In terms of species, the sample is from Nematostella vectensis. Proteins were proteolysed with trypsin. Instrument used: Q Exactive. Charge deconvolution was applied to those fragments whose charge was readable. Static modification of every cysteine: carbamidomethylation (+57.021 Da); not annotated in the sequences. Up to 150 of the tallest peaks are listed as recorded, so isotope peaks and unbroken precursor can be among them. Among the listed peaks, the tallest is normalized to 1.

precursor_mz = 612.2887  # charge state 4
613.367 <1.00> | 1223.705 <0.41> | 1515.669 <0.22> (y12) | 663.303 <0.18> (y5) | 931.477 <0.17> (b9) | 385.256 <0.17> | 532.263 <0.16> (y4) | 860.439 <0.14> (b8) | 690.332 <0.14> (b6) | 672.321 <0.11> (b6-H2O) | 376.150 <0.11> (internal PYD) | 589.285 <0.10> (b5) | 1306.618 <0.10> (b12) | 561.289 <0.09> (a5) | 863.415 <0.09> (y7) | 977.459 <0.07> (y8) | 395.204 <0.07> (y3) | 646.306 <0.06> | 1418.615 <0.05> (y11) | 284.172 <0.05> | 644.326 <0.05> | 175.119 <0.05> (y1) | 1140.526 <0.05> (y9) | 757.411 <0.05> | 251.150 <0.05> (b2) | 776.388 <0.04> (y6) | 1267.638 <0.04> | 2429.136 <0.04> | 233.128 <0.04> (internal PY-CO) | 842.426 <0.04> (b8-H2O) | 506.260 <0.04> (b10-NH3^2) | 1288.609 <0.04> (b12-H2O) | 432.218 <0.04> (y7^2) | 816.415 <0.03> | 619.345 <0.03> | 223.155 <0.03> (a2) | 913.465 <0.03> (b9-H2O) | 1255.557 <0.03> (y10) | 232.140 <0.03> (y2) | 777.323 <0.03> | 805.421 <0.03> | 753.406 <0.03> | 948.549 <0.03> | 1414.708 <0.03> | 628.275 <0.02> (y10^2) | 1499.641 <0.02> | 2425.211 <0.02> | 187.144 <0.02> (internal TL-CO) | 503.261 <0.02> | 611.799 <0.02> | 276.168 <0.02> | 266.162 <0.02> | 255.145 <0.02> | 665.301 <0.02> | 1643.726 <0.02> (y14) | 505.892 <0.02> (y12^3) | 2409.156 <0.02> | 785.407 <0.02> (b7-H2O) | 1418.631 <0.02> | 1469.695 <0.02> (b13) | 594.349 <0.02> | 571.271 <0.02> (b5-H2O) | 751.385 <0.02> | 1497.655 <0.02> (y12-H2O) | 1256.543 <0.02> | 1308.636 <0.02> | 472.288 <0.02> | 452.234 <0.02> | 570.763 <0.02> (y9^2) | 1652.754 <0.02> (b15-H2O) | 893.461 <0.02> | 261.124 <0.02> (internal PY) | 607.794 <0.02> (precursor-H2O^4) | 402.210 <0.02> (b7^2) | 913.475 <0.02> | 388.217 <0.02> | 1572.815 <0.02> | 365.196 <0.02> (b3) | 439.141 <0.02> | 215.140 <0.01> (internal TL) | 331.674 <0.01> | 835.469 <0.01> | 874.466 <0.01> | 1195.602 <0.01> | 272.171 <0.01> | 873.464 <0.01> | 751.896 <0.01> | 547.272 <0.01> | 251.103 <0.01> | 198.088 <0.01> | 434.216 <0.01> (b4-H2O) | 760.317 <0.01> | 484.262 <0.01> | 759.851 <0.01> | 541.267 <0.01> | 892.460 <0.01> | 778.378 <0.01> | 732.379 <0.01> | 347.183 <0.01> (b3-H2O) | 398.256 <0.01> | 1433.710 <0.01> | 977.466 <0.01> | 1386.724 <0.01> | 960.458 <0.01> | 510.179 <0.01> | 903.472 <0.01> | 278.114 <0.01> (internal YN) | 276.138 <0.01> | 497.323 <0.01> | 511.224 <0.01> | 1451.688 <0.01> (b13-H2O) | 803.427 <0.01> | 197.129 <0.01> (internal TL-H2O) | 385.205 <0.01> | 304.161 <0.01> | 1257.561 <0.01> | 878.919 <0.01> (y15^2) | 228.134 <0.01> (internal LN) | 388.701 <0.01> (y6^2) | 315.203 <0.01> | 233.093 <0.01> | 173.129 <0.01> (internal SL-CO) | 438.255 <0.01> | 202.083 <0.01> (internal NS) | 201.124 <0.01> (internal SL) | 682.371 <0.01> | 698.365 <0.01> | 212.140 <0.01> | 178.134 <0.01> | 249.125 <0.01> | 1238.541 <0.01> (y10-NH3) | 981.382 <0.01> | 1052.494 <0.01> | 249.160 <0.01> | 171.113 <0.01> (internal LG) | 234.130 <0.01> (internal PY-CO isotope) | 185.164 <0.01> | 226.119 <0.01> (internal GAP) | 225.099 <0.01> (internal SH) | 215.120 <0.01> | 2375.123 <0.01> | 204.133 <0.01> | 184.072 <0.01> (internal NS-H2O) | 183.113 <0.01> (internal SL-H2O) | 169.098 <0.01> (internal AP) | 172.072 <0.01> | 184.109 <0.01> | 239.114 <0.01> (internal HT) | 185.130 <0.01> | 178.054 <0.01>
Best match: HLNSHTLGAPYDYNSLMHYGR (very strong)
Modifications: none
Formula: C108H156N32O32S
Monoisotopic mass: 2445.1284 Da
Matched intensity: 48%
Bonds covered: 18 of 20
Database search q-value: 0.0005
Protein: Metalloendopeptidase (NEMVEDRAFT_v1g7293, A7T4M8)
Location: 67-87
Species: Nematostella vectensis
Measured neutral mass: 2445.126 Da